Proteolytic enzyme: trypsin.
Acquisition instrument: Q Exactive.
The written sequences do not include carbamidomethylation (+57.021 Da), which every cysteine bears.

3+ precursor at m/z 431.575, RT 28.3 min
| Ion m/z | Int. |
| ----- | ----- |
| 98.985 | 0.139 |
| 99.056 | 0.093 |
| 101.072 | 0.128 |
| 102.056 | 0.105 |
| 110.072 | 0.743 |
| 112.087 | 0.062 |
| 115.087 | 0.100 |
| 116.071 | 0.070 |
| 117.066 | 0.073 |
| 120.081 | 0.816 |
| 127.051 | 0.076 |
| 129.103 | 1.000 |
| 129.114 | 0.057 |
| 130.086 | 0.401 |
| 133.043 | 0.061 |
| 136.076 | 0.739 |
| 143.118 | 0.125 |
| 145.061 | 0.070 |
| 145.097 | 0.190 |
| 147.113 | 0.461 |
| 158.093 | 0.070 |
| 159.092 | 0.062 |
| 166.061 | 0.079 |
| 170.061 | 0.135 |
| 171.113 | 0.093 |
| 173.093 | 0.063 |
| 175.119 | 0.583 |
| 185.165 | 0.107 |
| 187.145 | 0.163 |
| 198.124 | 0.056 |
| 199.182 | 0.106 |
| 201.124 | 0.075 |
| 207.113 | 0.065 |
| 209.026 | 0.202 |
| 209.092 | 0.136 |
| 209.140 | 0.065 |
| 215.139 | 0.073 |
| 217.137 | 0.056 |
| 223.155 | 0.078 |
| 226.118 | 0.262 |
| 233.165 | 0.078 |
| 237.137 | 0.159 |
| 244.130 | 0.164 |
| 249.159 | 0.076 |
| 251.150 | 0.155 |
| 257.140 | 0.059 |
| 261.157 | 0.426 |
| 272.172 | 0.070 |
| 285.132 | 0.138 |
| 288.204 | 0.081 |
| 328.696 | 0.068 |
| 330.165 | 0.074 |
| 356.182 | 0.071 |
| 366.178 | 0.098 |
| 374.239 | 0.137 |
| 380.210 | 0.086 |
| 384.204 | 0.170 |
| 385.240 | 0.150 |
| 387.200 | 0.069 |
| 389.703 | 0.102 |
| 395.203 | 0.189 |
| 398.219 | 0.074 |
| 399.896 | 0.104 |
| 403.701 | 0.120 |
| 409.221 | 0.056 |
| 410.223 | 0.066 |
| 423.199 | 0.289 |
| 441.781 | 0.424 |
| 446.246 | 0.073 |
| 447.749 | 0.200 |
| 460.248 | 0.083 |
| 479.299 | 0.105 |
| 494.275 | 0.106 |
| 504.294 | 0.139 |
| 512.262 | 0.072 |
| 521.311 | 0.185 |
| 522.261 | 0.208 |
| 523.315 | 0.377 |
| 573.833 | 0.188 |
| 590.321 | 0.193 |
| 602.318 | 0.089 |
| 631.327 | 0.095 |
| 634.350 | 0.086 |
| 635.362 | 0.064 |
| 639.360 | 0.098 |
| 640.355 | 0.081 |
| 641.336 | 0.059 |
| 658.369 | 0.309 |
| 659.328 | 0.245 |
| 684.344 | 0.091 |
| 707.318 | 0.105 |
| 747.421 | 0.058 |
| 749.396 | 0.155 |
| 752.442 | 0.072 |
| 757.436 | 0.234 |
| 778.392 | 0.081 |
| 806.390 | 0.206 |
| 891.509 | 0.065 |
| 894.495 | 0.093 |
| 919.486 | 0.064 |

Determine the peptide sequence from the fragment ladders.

Precursor m/z = 431.575, charge = 3+, neutral mass = 1291.703 Da.

y series from the C-terminal end, starting value H2O + H+ (19.018):
y1 147.113: +128.095 = K
y2 261.157: +114.044 = N
y3 374.239: +113.082 = L/I
y4 521.311: +147.072 = F
y5 658.369: +137.058 = H
y6 757.436: +99.067 = V
y7 894.495: +137.059 = H
The whole peptide (MH+) lies 398.22 above the last y ion, matching unidentified residues

Start at 1.007 (a proton) and follow the b series from the N-terminus:
b2 171.113: +170.106 = a gap that may be A + V, or G + L/I (this step gives no order)
b 635.362: +464.249 = unidentified residues
b 919.486: +284.124 = a gap that may be F + H (this step gives no order)
Final b -> MH+ less water: 355.21 = unidentified residues

Between the cleavages of b 171.113 and y 894.495, by the precursor mass: 228.11 = a gap that may be D + L/I, or E + V, or M + P (this step gives no order)

What the steps support is [170.106 Da][228.11 Da]HVHFLNK; they leave the rest open. L = Leu or Ile.

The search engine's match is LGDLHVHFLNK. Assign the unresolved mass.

LG accounts for the 170.106 gap (calc. 170.106).
DL accounts for the 228.11 gap (calc. 228.111).
Peptide mass: 1291.704 Da (calculated).

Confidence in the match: near certain, 99%
Explained peaks: imm H = 110.07, imm F = 120.08, y1-18 = 129.10, y1-17 = 130.09, a2 = 143.12, y1 = 147.11, b2 = 171.11, y2-17 = 244.13, y2 = 261.16, internal DLH = 366.18, y3 = 374.24, internal VHF = 384.20, internal HFL = 398.22, internal GDLH = 423.20, y7^2+ = 447.75, b8^2+ = 460.25, y8^2+ = 504.29, internal HFLN = 512.26, y4 = 521.31, y10^2+ = 590.32, b6 = 635.36, y5-17 = 641.34, y5 = 658.37, y6 = 757.44, y7 = 894.50, b8 = 919.49